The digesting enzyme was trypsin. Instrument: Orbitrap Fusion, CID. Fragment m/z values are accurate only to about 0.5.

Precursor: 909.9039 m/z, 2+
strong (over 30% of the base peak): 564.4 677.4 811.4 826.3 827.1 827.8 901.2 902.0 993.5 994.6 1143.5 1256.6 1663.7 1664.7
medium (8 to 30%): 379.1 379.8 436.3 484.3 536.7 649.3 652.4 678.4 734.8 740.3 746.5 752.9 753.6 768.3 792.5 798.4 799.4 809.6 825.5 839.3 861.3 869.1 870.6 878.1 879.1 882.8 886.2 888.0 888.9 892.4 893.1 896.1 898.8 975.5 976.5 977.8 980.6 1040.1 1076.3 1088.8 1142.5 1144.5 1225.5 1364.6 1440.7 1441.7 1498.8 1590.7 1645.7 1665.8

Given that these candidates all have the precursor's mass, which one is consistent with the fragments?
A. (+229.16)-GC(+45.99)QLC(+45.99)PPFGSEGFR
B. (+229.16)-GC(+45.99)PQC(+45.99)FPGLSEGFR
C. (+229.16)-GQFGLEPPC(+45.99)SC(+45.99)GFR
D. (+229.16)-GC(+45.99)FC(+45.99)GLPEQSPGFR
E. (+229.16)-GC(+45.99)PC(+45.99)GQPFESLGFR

Candidate A, (+229.16)-GC(+45.99)QLC(+45.99)PPFGSEGFR. Matched ions (b and y): 11 for A, 3 for B, 3 for C, 5 for D and 3 for E.

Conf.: 99%
Fragment ions: 993.5 -> y9, 826.3 -> b5, 994.6 -> y9 M+1, 901.2 -> prec-H2O++, 677.4 -> b4, 564.4 -> b3, 649.3 -> a4, 1142.5 -> y10, 1440.7 -> b11, 799.4 -> y7, 1441.7 -> b11 M+1, 652.4 -> y6, 975.5 -> y9-H2O, 678.4 -> b4 M+1, 798.4 -> a5, 436.3 -> b2